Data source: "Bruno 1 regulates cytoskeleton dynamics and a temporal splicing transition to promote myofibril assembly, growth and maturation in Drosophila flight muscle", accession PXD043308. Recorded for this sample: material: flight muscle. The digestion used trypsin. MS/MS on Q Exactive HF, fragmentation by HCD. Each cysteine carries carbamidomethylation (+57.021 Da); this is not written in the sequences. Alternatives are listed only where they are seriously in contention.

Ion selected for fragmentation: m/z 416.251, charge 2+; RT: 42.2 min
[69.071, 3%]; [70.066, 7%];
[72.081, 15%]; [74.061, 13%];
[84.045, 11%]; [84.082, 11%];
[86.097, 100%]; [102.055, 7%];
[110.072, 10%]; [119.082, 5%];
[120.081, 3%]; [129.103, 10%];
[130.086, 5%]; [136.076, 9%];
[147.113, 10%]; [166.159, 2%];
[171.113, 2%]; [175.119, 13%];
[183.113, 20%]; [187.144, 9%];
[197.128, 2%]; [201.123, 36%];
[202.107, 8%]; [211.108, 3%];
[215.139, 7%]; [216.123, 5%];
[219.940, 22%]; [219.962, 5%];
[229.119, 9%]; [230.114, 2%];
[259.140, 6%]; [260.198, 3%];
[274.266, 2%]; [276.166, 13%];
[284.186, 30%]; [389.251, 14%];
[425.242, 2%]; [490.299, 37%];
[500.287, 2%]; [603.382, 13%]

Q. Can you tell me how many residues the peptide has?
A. A total of 7 residues.

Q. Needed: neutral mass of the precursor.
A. 830.487 Da; that is (m/z − 1.00728) times 2.

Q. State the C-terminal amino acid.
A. The residue is arginine (R).

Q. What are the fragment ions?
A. y1 +R at 175.12; y2 +T at 276.17; y3 +L at 389.25; y4 +T at 490.30; y5 +I at 603.38; b2 +EV at 229.12; y2-NH3 at 259.14; b2-H2O at 211.11; b4-H2O at 425.24; a1 at 102.06; a2 at 201.12; internal IT-CO at 187.14; internal IT-H2O at 197.13; internal IT at 215.14; imm. V at 72.08; imm. T at 74.06; imm. E-H2O at 84.05; imm. L/I at 86.10

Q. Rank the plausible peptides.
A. EVITLTR, confident